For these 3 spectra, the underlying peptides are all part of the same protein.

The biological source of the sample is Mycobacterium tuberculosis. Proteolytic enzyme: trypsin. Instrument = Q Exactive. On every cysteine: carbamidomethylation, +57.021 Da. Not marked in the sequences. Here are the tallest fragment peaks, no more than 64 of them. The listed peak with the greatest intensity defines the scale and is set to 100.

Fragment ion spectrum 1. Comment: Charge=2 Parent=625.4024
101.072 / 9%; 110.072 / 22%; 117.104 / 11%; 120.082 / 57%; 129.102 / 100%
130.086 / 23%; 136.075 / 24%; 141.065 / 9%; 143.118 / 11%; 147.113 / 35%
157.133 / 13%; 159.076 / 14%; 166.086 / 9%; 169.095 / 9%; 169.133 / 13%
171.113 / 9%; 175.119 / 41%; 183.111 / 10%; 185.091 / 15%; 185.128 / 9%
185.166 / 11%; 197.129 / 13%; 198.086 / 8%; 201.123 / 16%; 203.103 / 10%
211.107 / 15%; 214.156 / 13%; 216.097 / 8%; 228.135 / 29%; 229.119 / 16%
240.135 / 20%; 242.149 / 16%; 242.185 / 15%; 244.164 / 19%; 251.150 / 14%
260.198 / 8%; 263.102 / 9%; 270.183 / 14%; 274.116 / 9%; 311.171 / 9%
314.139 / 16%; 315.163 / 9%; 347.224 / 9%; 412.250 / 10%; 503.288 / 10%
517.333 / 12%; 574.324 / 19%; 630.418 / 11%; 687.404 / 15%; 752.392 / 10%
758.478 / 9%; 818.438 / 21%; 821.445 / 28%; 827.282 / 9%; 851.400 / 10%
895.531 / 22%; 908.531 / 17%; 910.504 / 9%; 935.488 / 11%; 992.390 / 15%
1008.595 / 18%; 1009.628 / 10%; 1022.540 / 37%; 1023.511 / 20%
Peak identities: y1 = 147.113 | y2 = 260.198 | y3 = 347.224 | y5 = 517.333 | y6 = 630.418 | y7 = 758.478 | y8 = 895.531 | b2 = 242.185 | y1-H2O = 129.102 | y1-NH3 = 130.086 | imm Q = 101.072 | imm H = 110.072
Hits:
- IKLHQLGLSLK, firm, 99%

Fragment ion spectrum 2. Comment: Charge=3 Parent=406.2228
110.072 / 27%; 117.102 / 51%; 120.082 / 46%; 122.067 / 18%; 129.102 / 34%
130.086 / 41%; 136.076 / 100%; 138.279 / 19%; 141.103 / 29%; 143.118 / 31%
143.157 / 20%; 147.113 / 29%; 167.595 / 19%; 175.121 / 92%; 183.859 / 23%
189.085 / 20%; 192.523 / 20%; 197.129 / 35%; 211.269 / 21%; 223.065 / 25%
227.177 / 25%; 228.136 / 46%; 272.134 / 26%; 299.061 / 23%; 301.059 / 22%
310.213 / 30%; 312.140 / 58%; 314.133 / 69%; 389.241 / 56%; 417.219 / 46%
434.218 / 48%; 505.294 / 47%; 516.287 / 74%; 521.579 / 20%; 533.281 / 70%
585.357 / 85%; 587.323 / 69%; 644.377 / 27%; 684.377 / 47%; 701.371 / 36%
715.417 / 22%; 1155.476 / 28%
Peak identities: y1 = 175.121 | y3 = 417.219 | y4 = 516.287 | y5 = 587.323 | y6 = 684.377 | b4 = 434.218 | b5 = 533.281 | b7 = 701.371 | y2-NH3 = 272.134 | imm Y = 136.076
Hits:
- GRGYVPAVQNR, firm, 99%

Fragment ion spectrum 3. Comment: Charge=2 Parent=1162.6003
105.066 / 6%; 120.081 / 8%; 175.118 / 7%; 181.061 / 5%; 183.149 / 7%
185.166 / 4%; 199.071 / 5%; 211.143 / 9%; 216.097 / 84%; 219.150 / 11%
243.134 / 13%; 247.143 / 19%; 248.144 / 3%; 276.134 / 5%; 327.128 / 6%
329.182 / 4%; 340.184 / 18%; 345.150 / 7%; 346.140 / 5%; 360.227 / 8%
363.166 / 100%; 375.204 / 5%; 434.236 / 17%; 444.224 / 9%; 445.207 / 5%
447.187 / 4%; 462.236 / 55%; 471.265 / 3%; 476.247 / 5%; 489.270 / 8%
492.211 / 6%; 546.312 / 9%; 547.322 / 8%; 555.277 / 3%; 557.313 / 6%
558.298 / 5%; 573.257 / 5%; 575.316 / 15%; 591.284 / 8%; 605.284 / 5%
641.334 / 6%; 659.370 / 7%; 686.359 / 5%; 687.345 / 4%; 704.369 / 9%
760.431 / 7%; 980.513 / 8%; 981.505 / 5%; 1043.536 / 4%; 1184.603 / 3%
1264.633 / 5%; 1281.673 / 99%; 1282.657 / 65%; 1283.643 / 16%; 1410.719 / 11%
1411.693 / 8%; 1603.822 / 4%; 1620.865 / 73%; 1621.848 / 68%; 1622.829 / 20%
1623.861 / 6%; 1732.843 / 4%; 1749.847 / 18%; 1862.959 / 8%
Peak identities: y1 = 175.118 | y4 = 489.270 | y7 = 760.431 | y9 = 980.513 | y11 = 1184.603 | y12 = 1281.673 | y12++ = 641.334 | y13 = 1410.719 | y15 = 1620.865 | y16 = 1749.847 | y17 = 1862.959 | y18++ = 981.505 | b2 = 216.097 | b3 = 363.166 | b4 = 462.236 | b5 = 575.316 | b6 = 704.369 | b9 = 1043.536 | y4-H2O = 471.265 | y12-NH3 = 1264.633 | y15-NH3 = 1603.822 | y16-NH3 = 1732.843 | b2-NH3 = 199.071 | b3-H2O = 345.150 | b3-NH3 = 346.140 | b4-H2O = 444.224 | b4-NH3 = 445.207 | b5-H2O = 557.313 | b5-NH3 = 558.298 | b6-H2O = 686.359 | b6-NH3 = 687.345 | a4 = 434.236 | a5 = 547.322 | internal PL-CO = 183.149 | internal PL = 211.143 | internal FV-CO = 219.150 | internal IE = 243.134 | internal FV = 247.143 | internal QF = 276.134 | internal IEP = 340.184 | internal FVI = 360.227 | internal QFV = 375.204 | imm F = 120.081
Hits:
- SQFVIEPLEPGFGYTLGNSLR, firm, 99%

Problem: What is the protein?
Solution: DNA-directed RNA polymerase subunit alpha (rpoA, P9WGZ1).

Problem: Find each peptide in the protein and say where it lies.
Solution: SQFVIEPLEPGFGYTLGNSLR (19-39), GRGYVPAVQNR (143-153), IKLHQLGLSLK (299-309).

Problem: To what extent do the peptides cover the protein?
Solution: Out of 347 residues, 43; that is 12%.